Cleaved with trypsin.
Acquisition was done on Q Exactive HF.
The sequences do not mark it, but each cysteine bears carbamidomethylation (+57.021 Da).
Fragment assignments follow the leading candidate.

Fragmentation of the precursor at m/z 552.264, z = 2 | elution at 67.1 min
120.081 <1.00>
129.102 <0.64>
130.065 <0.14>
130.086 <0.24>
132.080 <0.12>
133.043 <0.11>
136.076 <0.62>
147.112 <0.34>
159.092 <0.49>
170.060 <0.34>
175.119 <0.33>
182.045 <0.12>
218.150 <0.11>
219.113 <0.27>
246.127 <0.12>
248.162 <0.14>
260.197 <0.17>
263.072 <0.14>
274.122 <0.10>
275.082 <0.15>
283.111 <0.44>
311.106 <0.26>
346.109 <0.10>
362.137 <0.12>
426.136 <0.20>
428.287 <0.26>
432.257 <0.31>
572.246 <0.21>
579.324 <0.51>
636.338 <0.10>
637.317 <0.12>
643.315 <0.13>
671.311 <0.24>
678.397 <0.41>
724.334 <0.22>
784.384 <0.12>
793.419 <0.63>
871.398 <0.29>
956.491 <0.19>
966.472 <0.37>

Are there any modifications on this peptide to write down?
Yes, the peptide is modified: oxidation on M1.

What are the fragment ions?
- 120.081: imm(F)
- 136.076: imm(Y)
- 175.119: y1
- 283.111: a2
- 311.106: b2
- 362.137: b3-CH4SO
- 426.136: b3
- 432.257: y4
- 579.324: y5
- 678.397: y6
- 793.419: y7
- 956.491: y8

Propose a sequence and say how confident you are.
M(+15.99)YDVFGSIR (99%)

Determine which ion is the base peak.
It is imm(F) at m/z 120.081: the immonium ion of phenylalanine.

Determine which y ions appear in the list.
y1, y4, y5, y6, y7 and y8.